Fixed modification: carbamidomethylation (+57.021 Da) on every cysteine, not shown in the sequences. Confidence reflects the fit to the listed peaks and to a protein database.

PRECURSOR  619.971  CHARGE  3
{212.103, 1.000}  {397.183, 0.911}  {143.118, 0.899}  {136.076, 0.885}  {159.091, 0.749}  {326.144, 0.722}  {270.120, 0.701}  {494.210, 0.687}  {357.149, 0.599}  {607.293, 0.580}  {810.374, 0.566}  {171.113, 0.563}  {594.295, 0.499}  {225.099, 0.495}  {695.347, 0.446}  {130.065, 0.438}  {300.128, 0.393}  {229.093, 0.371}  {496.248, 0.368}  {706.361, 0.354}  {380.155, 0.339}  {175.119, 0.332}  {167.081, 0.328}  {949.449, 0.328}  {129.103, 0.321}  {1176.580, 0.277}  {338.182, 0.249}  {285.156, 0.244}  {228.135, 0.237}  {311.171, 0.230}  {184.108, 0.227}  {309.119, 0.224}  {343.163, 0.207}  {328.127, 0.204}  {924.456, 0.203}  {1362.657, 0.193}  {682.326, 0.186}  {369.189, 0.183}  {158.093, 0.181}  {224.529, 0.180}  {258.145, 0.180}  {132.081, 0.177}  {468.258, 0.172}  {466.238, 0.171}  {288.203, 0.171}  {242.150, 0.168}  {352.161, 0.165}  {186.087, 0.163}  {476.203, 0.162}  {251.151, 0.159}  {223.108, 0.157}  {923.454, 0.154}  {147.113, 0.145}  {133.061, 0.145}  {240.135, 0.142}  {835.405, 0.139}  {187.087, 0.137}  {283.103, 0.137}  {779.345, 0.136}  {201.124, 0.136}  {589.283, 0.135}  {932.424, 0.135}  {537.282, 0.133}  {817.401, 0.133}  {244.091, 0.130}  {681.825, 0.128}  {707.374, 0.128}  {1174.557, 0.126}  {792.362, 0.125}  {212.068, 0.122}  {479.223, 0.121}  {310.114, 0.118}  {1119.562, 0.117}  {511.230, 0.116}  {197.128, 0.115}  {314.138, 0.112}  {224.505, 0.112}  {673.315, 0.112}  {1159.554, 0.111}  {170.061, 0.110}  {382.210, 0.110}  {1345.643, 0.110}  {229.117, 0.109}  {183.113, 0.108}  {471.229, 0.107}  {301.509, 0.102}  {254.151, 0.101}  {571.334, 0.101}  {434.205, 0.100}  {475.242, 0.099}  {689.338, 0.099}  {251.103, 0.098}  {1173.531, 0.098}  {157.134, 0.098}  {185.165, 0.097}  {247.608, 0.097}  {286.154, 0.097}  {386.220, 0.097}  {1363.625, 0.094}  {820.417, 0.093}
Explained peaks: 133.06 y1; 270.12 y2; 357.15 y3; 494.21 y4; 247.61 y4++; 607.29 y5; 706.36 y6; 835.41 y7; 949.45 y8; 1119.56 y10; 1176.58 y11; 1362.66 y12; 681.83 y12++; 212.10 b2; 326.14 b3; 397.18 b4; 496.25 b5; 682.33 b6; 476.20 y4-H2O; 589.28 y5-H2O; 689.34 y6-NH3; 817.40 y7-H2O; 932.42 y8-NH3; 1159.55 y11-NH3; 1345.64 y12-NH3; 673.32 y12-NH3++; 309.12 b3-NH3; 380.16 b4-NH3; 479.22 b5-NH3; 779.35 b8-NH3; 184.11 a2; 369.19 a4; 468.26 a5; 143.12 int(AV-CO); 158.09 int(NA-CO); 171.11 int(AV); 186.09 int(NA); 201.12 int(EV-CO); 225.10 int(HS); 228.14 int(LN); 229.09 int(NN); 229.12 int(EV); 244.09 int(NE); 251.15 int(LH); 285.16 int(NAV); 286.15 int(VW); 300.13 int(NNA); 338.18 int(LHS); 343.16 int(NEV); 475.24 int(LHSH); 159.09 immonium W
Leading candidate: PNNAVWGGLNEVLHSHN
Match confidence: very high, 99%
Share of listed intensity explained: 62%
Bonds covered: 14 of 16
Measured neutral mass: 1856.891 Da
Order not fixed by the main ion series: P1-N2, G8-L9

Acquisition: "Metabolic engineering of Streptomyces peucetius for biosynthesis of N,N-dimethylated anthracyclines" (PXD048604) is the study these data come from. Material from Streptomyces peucetius subsp. caesius was analysed. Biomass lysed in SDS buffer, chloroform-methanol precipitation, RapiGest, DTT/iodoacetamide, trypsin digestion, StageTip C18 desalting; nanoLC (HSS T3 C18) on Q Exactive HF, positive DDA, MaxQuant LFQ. The protease used was trypsin. Tandem mass spectra were obtained on Q Exactive HF by means of HCD fragmentation.